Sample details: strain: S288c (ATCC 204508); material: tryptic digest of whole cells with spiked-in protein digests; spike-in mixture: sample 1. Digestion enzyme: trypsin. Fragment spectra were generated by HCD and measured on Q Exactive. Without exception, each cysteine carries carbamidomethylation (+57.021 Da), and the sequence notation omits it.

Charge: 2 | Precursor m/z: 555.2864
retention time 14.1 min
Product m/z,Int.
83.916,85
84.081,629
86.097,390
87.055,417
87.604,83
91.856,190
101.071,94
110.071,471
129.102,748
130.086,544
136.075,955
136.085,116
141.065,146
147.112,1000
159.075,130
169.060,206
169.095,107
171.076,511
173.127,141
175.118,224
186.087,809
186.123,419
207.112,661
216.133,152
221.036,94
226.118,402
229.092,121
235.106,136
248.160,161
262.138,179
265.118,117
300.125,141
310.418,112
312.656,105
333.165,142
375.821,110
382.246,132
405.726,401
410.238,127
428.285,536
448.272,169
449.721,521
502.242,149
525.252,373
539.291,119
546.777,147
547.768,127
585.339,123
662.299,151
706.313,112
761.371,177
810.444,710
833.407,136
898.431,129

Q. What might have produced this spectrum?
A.
1) ANNPQHSITK | 0.99

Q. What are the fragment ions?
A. immonium K-NH3 = 84.08; immonium L/I = 86.10; immonium N = 87.06; immonium Q = 101.07; immonium H = 110.07; y1-H2O = 129.10; y1-NH3 = 130.09; y1 = 147.11; b2-NH3 = 169.06; b2 = 186.09; y2 = 248.16; y7++ = 405.73; y4 = 448.27; p-NH3++ = 546.78; y5 = 585.34; b6 = 662.30; y7 = 810.44

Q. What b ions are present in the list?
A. b2 and b6.

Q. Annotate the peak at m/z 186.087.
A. You are looking at b2 at m/z 186.087, which corresponds to the first 2 residues (AN), charge 1+.

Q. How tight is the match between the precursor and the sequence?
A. The error is -3.8 ppm relative to the theoretical m/z of 555.2885.